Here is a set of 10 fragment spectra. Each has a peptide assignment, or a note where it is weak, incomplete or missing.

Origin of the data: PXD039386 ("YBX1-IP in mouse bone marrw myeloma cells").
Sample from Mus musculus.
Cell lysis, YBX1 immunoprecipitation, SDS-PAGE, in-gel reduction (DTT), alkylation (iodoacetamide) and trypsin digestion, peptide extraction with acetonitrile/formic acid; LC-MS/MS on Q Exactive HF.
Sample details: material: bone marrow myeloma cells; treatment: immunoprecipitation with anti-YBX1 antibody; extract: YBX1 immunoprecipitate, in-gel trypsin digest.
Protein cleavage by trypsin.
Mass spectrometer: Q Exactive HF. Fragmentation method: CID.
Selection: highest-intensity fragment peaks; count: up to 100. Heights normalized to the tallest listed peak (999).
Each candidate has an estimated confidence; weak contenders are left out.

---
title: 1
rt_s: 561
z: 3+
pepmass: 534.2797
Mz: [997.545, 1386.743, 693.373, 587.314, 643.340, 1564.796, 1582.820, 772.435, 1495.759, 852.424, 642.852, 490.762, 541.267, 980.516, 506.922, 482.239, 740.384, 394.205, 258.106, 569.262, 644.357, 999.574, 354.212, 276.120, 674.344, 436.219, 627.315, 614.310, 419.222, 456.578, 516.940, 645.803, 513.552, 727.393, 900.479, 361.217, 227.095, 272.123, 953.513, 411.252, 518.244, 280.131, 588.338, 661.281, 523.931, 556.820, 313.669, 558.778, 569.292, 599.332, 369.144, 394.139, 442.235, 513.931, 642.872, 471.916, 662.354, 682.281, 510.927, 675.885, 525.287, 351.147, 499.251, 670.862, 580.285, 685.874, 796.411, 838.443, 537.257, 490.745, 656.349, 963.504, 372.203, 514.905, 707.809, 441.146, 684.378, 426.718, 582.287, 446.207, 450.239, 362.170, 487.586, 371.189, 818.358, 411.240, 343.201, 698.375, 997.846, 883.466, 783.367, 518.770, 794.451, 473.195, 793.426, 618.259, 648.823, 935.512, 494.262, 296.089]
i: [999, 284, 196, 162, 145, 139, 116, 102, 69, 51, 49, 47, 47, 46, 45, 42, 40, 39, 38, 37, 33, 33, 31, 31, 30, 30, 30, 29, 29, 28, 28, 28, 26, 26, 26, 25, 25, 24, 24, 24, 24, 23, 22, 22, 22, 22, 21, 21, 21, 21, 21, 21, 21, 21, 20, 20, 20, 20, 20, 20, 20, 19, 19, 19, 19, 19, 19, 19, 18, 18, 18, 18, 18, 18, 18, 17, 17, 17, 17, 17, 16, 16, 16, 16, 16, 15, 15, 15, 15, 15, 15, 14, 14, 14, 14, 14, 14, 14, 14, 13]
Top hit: SQTSSIPQK(cam)PQTNK
How sure: fair, 75%
Alternative assignments: other, speculative, 25%
Fragment ions: int. TSS-18 258.106; int. TSS 276.120; y7-17^2 442.235; b5-18 473.195; y8-17^2 490.762; b9-17^2 499.251; y5 587.314; y10^2 599.332; y11^2 642.852; y12-18^2 684.378; y12^2 693.373; y6 772.435; y7-17 883.466; y7 900.479; y8-17 980.516; y8 997.545

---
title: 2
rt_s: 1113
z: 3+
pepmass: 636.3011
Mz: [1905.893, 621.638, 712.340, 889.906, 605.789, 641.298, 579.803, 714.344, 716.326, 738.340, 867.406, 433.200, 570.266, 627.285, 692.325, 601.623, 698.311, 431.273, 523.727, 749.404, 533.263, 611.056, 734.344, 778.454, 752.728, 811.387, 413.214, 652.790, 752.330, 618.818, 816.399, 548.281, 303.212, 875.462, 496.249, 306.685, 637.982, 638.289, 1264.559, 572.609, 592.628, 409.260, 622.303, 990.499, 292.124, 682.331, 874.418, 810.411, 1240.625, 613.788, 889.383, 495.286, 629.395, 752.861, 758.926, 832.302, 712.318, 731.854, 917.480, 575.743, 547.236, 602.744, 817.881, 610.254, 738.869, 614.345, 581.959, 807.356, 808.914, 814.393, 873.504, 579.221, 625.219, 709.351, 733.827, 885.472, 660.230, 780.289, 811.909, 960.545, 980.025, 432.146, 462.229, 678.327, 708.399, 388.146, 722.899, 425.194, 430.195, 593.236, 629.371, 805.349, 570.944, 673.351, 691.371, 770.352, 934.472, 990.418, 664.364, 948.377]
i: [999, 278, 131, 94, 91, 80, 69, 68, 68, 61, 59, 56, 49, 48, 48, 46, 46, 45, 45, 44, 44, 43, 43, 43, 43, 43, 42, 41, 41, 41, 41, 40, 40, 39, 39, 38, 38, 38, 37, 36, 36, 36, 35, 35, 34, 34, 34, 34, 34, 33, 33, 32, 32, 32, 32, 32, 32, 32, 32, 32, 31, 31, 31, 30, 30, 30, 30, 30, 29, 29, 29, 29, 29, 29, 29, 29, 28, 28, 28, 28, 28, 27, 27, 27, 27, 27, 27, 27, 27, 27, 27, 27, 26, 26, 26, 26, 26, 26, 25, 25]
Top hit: KFE(cam)EFQTDLAAHEER
How sure: speculative, 25%
Alternative assignments: KFEE(cam)FQTDLAAHEER, speculative, 5%; other, fair, 70%
The peaks do not settle the modification site.
Fragment ions (best match): y7^2 413.214; b6-17^2 425.194; y3 433.200; b3 462.229; y4 570.266; y5 641.298; y6 712.340; y12-18^2 714.344; b5 738.340; y13-18^2 807.356; y14^2 889.906

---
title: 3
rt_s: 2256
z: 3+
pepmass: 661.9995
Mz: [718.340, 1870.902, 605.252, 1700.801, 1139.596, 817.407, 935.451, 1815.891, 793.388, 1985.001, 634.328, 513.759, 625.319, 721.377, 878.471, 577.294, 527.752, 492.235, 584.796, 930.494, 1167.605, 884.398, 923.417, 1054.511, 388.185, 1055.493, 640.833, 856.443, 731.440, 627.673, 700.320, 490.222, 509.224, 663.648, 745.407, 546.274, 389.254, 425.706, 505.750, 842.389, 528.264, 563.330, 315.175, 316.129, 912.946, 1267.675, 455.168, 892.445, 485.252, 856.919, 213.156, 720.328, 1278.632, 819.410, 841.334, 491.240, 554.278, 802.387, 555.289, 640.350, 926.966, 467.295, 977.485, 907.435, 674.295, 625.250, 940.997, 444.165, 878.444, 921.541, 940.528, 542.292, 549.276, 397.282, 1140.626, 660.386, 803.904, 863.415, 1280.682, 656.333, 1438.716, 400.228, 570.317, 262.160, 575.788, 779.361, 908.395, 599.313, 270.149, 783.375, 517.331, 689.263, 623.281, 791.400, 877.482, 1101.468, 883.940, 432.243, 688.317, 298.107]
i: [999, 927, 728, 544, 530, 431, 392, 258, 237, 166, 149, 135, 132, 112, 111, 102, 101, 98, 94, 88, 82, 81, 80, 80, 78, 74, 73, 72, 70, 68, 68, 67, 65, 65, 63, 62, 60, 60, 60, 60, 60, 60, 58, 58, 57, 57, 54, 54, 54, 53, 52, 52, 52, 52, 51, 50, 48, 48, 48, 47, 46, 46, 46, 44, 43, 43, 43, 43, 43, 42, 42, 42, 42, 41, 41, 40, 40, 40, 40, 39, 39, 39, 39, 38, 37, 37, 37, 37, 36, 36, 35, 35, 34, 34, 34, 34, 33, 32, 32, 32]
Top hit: IGLDFC(cam)K(cam)YLVLDEADR
How sure: fair, 70%
Alternative assignments: other, speculative, 30%
Fragment ions: y4 490.222; b8^2 527.752; b9-17^2 575.788; y5 605.252; b10-17^2 625.319; precursor-17^3 656.333; b6-18 688.317; y6-18 700.320; y6 718.340; y12^2 793.388; b13-17^2 803.904; y7 817.407; y13-17^2 842.389; y14^2 907.435; y15-18^2 926.966; y8 930.494; b8 1054.511; a9 1139.596; b9 1167.605; y11 1438.716; y13 1700.801; y15 1870.902

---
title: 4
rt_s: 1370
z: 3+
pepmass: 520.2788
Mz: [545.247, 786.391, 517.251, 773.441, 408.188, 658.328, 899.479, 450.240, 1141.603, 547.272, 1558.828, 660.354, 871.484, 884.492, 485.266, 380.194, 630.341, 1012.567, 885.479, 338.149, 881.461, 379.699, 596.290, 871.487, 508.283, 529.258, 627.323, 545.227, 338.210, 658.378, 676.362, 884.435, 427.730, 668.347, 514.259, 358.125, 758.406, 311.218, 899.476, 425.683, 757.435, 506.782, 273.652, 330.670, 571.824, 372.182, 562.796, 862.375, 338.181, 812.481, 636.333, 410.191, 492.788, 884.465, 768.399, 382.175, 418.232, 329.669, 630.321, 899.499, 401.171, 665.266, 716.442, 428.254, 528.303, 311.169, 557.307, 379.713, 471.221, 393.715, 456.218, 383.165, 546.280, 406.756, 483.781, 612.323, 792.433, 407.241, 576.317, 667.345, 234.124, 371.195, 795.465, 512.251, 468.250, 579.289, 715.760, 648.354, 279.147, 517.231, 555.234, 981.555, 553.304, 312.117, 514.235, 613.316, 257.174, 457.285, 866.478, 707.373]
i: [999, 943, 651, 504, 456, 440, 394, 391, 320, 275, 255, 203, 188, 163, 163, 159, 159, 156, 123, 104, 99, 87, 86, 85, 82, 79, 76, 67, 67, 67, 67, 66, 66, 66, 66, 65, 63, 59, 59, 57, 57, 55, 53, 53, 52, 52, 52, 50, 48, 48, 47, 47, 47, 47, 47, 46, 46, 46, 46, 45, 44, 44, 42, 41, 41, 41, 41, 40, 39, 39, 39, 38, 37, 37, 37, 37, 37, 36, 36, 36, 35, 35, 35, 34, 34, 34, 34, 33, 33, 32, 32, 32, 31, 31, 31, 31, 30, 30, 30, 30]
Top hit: QPAE(-h2o)HLQLLEEAAK
How sure: fair, 70%
Alternative assignments: other, speculative, 30%
Fragment ions: b3-18 279.147; b6^2 329.669; a4 380.194; b4 408.188; y4 418.232; b8^2 450.240; b9^2 506.782; a5 517.251; y5-18 529.258; b5 545.247; y5 547.272; b10-17^2 562.796; b6 658.328; y6 660.354; y13-17^2 707.373; y7 773.441; b7 786.391; a8 871.484; b8-18 881.461; y8-17 884.465; b8 899.476; b9 1012.567; b10 1141.603; precursor 1558.828

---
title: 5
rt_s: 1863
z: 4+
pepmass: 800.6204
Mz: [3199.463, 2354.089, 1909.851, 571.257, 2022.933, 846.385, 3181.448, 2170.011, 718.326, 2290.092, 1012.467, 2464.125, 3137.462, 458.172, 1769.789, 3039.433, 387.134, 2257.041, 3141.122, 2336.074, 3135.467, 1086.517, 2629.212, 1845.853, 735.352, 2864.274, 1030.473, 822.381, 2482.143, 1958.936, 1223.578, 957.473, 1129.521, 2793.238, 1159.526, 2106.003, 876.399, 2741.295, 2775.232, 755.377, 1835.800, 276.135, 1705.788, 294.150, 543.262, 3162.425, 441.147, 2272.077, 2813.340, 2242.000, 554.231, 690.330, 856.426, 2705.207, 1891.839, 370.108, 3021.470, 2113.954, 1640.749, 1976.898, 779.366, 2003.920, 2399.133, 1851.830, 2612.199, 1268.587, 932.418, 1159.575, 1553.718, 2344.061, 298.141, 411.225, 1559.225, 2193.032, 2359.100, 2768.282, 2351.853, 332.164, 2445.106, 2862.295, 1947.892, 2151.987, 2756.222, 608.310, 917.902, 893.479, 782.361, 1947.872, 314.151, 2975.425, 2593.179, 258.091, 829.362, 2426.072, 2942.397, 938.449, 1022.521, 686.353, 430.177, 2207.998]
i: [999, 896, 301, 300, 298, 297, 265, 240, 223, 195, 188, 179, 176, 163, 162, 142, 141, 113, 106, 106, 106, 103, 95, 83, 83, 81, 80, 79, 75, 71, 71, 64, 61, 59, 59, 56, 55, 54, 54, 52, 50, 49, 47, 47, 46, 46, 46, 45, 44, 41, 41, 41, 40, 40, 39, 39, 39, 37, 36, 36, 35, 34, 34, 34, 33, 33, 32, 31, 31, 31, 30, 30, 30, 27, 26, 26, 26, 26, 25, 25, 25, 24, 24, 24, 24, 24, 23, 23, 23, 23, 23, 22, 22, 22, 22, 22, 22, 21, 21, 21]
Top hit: C(cam)PEALFQPSVLGMESC(cam)GIHETTFNSIM(ox)K
How sure: fair, 75%
Alternative assignments: other, speculative, 25%
Fragment ions: b2 258.091; int. FQ 276.135; y2 294.150; int. PEA 298.141; b3 387.134; int. PEAL 411.225; a4 430.177; b4 458.172; a5 543.262; b5 571.257; y5 608.310; int. PEALFQ 686.353; a6 690.330; b6 718.326; y6 755.377; b7-17 829.362; b7 846.385; y7 856.426; y15-18^2 876.399; y8-64 893.479; y25^3 938.449; y8 957.473; b9-18 1012.467; y9-64 1022.521; b9 1030.473; y9 1086.517; y10-64 1159.575; y10 1223.578; y13 1553.718; y14 1640.749; y15-64 1705.788; y15 1769.789; b18 1976.898; y19-64 2106.003; b19 2113.954; y19-18 2151.987; y19 2170.011; y20-64 2193.032; y20 2257.041; y21-64 2290.092; y21-18 2336.074; b21 2344.061; y21 2354.089; b22 2445.106; y22-18 2464.125; y22 2482.143; y23-17 2612.199; y23 2629.212; b25-18 2775.232; b25 2793.238; y25 2813.340; y26 2942.397; y27-64 2975.425; y27 3039.433; precursor 3199.463

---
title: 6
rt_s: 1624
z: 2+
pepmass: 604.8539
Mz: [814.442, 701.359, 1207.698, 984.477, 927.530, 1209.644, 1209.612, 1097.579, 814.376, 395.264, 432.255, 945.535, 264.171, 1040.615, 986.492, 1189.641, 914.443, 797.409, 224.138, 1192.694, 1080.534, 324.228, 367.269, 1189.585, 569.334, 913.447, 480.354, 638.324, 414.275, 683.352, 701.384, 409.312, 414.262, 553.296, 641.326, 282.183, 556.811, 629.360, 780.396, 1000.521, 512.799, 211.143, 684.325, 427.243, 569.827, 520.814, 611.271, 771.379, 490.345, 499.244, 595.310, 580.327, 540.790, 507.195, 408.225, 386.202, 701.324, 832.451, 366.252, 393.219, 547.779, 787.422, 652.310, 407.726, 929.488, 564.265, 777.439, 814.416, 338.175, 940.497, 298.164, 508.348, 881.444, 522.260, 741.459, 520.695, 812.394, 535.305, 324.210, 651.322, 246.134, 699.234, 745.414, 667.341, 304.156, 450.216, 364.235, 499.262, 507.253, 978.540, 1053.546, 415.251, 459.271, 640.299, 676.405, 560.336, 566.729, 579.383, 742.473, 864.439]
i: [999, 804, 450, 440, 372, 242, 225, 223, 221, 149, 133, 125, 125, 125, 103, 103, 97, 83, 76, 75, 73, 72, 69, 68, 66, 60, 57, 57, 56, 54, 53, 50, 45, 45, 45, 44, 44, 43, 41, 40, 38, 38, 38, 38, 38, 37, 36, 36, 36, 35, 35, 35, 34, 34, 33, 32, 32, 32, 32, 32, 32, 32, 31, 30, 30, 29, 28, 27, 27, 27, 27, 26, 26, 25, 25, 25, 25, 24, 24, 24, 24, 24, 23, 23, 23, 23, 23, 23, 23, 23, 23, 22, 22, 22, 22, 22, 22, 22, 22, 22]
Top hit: APILIAT(-h2o)DVASR
How sure: tentative, 50%
Alternative assignments: APILIATD(-h2o)VASR, speculative, 35%
The peaks do not settle the modification site.
Fragment ions (best match): int. PI 211.143; b3-18 264.171; b3 282.183; int. PIL 324.228; a4 367.269; b4 395.264; y8^2 407.726; y4 432.255; a5 480.354; b5-18 490.345; b5 508.348; y10^2 520.814; y11-18^2 560.336; y11^2 569.334; b6 579.383; y7-18 683.352; y7-17 684.325; y7 701.359; b8 777.439; y8-17 797.409; y8 814.442; y9 927.530; y10 1040.615

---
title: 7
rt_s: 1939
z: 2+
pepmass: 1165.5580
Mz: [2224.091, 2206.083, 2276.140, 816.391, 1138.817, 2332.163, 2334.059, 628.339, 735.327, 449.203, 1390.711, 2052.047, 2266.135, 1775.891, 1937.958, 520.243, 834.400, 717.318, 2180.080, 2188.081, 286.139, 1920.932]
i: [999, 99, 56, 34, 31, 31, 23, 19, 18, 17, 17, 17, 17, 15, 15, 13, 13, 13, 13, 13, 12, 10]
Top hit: (cam)-DLYANTVLSGGTTMYPDIADR
How sure: speculative, 35%
Alternative assignments: other, fair, 65%
Fragment ions: b2 286.139; b3 449.203; b4 520.243; b6-18 717.318; b6 735.327; b7-18 816.391; b7 834.400

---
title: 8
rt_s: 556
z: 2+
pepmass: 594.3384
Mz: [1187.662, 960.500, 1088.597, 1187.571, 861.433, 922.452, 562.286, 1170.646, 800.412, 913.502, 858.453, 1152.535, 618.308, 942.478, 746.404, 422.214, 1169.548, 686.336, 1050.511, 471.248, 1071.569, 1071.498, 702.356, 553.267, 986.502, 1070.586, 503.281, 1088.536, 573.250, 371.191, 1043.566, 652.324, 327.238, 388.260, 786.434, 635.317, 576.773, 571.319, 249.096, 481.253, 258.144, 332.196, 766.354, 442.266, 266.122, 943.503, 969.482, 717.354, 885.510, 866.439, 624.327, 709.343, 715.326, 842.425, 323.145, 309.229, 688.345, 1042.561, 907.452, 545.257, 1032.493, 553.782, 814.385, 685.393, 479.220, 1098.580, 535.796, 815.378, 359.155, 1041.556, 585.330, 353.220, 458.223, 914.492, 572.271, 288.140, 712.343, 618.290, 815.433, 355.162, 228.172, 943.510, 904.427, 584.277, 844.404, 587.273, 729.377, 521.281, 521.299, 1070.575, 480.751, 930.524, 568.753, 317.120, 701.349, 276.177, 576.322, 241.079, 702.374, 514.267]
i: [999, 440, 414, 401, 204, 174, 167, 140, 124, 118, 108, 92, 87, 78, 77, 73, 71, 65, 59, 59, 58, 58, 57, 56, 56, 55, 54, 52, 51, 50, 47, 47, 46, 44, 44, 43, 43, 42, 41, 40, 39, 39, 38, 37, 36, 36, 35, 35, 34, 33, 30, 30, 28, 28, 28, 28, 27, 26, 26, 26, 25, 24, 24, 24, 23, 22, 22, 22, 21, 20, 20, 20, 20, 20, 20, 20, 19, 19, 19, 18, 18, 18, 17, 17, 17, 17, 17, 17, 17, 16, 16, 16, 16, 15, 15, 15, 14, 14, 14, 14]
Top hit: VKVN(deam)KDDIQK
How sure: firm, 99%
Protein match: Myosin-9 (Myh9, Q8VDD5)
Order not fixed by the main ion series: none
Fragment ions: b2 228.172; y2-17 258.144; b3-18 309.229; b3 327.238; int. N(deam)KD 359.155; y3 388.260; y7-18^2 422.214; b4 442.266; int. VN(deam)KD 458.223; y8^2 480.751; y4 503.281; b9^2 521.281; y9-18^2 535.796; precursor-18^2 585.330; y5 618.308; b6 685.393; y6-17 729.377; y6 746.404; b7 800.412; y7-17 844.404; y7 861.433; a8 885.510; b8 913.502; y8-18 942.478; y8 960.500; b9 1041.556; b9 M+1 1042.561; y9-18 1070.586; y9-17 1071.569; y9 1088.597; precursor 1187.662

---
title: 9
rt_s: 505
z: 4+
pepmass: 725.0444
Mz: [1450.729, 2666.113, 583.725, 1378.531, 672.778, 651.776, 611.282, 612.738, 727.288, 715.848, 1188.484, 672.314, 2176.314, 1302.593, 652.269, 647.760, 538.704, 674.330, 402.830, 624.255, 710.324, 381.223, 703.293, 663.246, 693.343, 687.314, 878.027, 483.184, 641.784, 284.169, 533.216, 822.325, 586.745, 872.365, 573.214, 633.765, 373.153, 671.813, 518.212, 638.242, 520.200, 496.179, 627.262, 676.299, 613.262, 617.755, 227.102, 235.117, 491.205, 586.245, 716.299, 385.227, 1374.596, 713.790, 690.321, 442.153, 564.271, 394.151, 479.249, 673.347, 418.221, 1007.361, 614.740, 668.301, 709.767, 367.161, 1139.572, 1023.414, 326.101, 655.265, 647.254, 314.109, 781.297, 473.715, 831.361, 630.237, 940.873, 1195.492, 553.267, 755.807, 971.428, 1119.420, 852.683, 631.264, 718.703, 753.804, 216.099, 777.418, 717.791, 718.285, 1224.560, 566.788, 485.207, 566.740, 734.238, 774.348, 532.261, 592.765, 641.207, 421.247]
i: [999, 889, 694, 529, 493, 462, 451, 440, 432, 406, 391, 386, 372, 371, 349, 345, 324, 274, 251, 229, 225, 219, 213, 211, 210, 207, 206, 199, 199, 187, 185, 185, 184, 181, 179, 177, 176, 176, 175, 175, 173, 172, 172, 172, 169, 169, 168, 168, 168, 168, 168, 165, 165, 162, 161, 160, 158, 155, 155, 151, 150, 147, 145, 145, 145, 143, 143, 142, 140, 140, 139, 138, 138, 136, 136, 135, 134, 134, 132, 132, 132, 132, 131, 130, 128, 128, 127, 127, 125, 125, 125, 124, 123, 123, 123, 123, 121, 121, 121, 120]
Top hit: no reliable match

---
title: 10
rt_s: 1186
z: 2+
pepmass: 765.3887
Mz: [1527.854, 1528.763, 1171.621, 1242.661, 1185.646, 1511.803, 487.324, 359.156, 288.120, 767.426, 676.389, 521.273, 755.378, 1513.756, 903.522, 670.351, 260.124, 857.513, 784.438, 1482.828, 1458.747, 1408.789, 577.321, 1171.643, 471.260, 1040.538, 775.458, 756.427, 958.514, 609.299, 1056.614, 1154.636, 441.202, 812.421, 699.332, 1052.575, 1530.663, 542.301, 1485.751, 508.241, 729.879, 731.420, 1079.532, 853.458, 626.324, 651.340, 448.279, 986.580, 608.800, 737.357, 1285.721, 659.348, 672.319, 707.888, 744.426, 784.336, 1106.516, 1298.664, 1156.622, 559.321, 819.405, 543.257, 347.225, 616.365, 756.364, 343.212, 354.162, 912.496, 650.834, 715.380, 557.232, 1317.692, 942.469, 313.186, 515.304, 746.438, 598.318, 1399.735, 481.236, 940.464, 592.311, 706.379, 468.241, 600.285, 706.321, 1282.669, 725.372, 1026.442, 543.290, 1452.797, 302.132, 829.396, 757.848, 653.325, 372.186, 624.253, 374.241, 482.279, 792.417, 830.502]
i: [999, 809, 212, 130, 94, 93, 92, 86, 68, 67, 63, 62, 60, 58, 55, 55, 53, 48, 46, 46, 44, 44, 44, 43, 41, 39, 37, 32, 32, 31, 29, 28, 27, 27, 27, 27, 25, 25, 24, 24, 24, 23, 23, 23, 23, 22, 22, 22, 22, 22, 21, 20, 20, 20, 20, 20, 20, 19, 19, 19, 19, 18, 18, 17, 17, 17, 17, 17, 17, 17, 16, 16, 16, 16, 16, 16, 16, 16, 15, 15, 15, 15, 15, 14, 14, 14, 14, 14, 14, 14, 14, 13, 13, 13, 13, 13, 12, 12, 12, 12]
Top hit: unidentified